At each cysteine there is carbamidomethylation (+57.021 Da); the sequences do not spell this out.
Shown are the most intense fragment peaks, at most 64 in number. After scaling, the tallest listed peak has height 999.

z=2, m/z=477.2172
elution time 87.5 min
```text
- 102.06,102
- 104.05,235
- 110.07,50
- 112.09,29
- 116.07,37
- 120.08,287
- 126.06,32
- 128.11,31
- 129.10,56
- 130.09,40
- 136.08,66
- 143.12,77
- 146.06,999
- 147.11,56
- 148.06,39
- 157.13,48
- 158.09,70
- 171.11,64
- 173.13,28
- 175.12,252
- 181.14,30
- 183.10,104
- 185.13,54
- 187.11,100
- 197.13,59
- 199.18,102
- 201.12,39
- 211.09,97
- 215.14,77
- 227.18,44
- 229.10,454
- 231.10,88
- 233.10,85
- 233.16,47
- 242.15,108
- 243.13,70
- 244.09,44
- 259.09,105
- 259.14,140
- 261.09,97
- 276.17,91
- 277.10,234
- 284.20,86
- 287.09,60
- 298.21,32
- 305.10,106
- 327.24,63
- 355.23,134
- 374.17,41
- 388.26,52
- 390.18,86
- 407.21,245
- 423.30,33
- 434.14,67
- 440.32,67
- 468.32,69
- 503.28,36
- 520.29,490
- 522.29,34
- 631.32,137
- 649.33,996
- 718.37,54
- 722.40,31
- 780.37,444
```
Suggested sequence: [Acetyl]-MMEIMTR
Estimated confidence: 99%
Close rivals: -
Modified residues: acetylation on the N-terminus
Precursor error: +1.9 ppm
Intensity explained: 63%
Bond coverage: 6 of 6
Protein match: Small ribosomal subunit protein eS1 (RPS3A, P61247)
Location: 168-174
Observed mass: 952.420 Da
Order not fixed by the main ion series: none
Explained peaks:
```text
- 102.06,102 imm(E)
- 104.05,235 imm(M)
- 110.07,50 n/a
- 112.09,29 imm(R-NH3)
- 116.07,37 n/a
- 120.08,287 n/a
- 126.06,32 n/a
- 128.11,31 n/a
- 129.10,56 n/a
- 130.09,40 n/a
- 136.08,66 n/a
- 143.12,77 n/a
- 146.06,999 a1
- 147.11,56 n/a
- 148.06,39 n/a
- 157.13,48 n/a
- 158.09,70 y1-NH3
- 171.11,64 n/a
- 173.13,28 n/a
- 175.12,252 y1
- 181.14,30 n/a
- 183.10,104 n/a
- 185.13,54 n/a
- 187.11,100 n/a
- 197.13,59 n/a
- 199.18,102 n/a
- 201.12,39 n/a
- 211.09,97 n/a
- 215.14,77 int EI-CO
- 227.18,44 n/a
- 229.10,454 n/a
- 231.10,88 n/a
- 233.10,85 int MT
- 233.16,47 n/a
- 242.15,108 n/a
- 243.13,70 int EI
- 244.09,44 n/a
- 259.09,105 n/a
- 259.14,140 y2-NH3
- 261.09,97 int ME
- 276.17,91 y2
- 277.10,234 a2
- 284.20,86 n/a
- 287.09,60 b2-H2O
- 298.21,32 n/a
- 305.10,106 b2
- 327.24,63 n/a
- 355.23,134 n/a
- 374.17,41 int MEI
- 388.26,52 n/a
- 390.18,86 y3-NH3
- 407.21,245 y3
- 423.30,33 n/a
- 434.14,67 b3
- 440.32,67 n/a
- 468.32,69 n/a
- 503.28,36 n/a
- 520.29,490 y4
- 522.29,34 n/a
- 631.32,137 y5-H2O
- 649.33,996 y5
- 718.37,54 n/a
- 722.40,31 n/a
- 780.37,444 y6
```

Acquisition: The sample was obtained from Homo sapiens. Recorded for this sample: strain: SH-SY5Y; material: cells; genotype: tetracycline-inducible TrkA expression, induced; treatment: NGF, unstimulated control (SILAC mix); method: Q Exactive, triple SILAC labelling; extract: whole proteome, fractionated; silac time points: 0, 24, 48 h; fraction: F9. Protein digestion was performed with trypsin. Peptide fragmentation: HCD.